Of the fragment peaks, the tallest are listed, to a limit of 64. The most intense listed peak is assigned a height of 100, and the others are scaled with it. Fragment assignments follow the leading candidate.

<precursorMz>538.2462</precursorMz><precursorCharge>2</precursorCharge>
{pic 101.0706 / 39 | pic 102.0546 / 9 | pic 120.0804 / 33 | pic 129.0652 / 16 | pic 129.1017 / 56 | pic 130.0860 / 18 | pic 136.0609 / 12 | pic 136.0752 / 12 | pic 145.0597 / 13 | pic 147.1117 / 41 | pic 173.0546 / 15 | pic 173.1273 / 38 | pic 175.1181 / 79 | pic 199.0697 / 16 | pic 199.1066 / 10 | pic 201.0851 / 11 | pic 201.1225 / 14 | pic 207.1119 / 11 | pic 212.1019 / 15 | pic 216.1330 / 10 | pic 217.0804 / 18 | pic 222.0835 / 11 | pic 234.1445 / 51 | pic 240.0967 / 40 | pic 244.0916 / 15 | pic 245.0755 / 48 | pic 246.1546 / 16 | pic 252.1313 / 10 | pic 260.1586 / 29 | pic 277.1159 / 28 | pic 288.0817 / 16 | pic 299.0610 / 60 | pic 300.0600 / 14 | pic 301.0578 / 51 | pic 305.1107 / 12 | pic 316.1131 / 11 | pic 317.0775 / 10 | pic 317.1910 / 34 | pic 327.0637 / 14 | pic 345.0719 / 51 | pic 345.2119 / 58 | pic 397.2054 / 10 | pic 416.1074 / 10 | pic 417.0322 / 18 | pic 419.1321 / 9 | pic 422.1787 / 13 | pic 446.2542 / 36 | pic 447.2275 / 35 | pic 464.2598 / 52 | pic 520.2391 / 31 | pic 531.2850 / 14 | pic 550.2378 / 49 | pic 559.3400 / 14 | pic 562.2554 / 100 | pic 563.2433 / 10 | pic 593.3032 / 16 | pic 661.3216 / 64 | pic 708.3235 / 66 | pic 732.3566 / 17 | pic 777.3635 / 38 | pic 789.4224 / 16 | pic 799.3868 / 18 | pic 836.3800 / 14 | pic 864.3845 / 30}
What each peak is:
| m/z | ion |
|---|---|
| 175.1181 | y1 |
| 708.3235 | y6 |
| 464.2598 | y4 |
| 240.0967 | b2 |
| 101.0706 | immonium Q |
| 447.2275 | y4-NH3 |
| 317.1910 | y3 |
| 120.0804 | immonium F |
| 593.3032 | y5 |
| 246.1546 | y2 |
| 212.1019 | a2 |
| 836.3800 | y7 |
| 222.0835 | b2-H2O |
| 102.0546 | immonium E |
Likeliest peptide: (pyro)-QQQDEFAAR
How sure: high, 99%
Lower-ranked matches: none close
Modifications: cyclisation to pyroglutamate on the N-terminus | Calculated mass: 1074.4730 Da | Intensity explained: 26% | Bonds covered: 7 of 8 | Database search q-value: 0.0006 | From protein: 3-ketoacyl-CoA thiolase (fadA, Q9KNI0) | Location: 163-171

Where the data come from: Sample: Vibrio cholerae O1 biovar El Tor str. N16961. Experimental condition: material: cell lysate immunoprecipitate; genotype: wild type with SPA-tagged vcdP over-expression plasmid; treatment: anti-FLAG pull-down; medium: LB; time: mid-log phase. Cleavage enzyme: trypsin. Mass spectrometer Q Exactive Plus, fragmentation HCD.